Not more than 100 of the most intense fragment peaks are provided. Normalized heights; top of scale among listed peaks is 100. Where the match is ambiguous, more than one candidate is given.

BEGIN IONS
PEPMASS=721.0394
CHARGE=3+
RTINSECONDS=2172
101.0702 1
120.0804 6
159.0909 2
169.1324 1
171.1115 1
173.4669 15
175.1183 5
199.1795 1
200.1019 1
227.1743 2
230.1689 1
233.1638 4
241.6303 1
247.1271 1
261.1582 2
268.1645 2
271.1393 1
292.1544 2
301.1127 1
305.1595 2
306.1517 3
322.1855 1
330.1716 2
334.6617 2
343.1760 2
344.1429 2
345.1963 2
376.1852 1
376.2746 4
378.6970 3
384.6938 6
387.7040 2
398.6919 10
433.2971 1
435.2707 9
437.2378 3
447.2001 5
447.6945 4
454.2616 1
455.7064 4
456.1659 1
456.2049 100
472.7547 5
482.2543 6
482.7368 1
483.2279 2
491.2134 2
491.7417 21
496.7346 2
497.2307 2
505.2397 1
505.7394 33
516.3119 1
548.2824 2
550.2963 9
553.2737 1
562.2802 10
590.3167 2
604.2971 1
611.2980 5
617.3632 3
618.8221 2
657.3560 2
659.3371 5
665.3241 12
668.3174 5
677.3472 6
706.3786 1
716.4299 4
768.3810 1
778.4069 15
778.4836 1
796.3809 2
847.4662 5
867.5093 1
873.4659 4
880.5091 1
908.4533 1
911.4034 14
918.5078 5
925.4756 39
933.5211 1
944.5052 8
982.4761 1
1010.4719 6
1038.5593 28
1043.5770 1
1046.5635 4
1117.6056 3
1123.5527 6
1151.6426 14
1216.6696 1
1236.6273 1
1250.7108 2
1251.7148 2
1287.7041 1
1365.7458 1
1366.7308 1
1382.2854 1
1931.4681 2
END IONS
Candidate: (+229.16)-DHEGQDVLLFIDN(+0.98)IFR
How sure: 0.99
Chemical formula: C95[13C]4H150N23[15N]O30 | Calculated monoisotopic mass: 2160.1054 Da | Mass error: -4.2 ppm | Intensity explained: 72% | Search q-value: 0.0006 | Organism: Chaetomium thermophilum | Measured neutral mass: 2160.096 Da | Order not shown by the fragments: none
Fragment matches: 175.1183 (y1); 322.1855 (y2); 435.2707 (y3); 550.2963 (y4); 665.3241 (y5); 778.4069 (y6); 925.4756 (y7); 1038.5593 (y8); 1151.6426 (y9); 1250.7108 (y10); 1365.7458 (y11); 345.1963 (b1); 482.2543 (b2); 241.6303 (b2++); 611.2980 (b3); 306.1517 (b3++); 668.3174 (b4); 334.6617 (b4++); 796.3809 (b5); 398.6919 (b5++); 911.4034 (b6); 456.2049 (b6++); 1010.4719 (b7); 505.7394 (b7++); 1123.5527 (b8); 562.2802 (b8++); 1236.6273 (b9); 618.8221 (b9++); 305.1595 (y2-NH3); 908.4533 (y7-NH3); 447.2001 (b6-H2O++); 447.6945 (b6-NH3++); 496.7346 (b7-H2O++); 497.2307 (b7-NH3++); 553.2737 (b8-H2O++); 454.2616 (a2); 768.3810 (a5); 982.4761 (a7); 199.1795 (internal LL-CO); 227.1743 (internal LL); 233.1638 (internal LF-CO); 261.1582 (internal LF); 301.1127 (internal GQD); 344.1429 (internal IDN(+0.98)); 376.1852 (internal FID); 491.2134 (internal FIDN(+0.98)); 101.0702 (Q immonium); 120.0804 (F immonium); 230.1689 (cleaved tag); 1251.7148 (y10 M+1)

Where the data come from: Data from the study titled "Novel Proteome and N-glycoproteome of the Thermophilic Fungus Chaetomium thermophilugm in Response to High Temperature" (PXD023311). Source organism: Thermochaetoides thermophila. Sample details: strain: CGMCC 3.17990; material: mycelium; medium: CCM medium; time: 3 days growth; temperature: 30, 50 and 55 °C mixed in one TMT set; fraction: 11. The proteins had been digested by trypsin. These are HCD spectra acquired on Q Exactive Plus.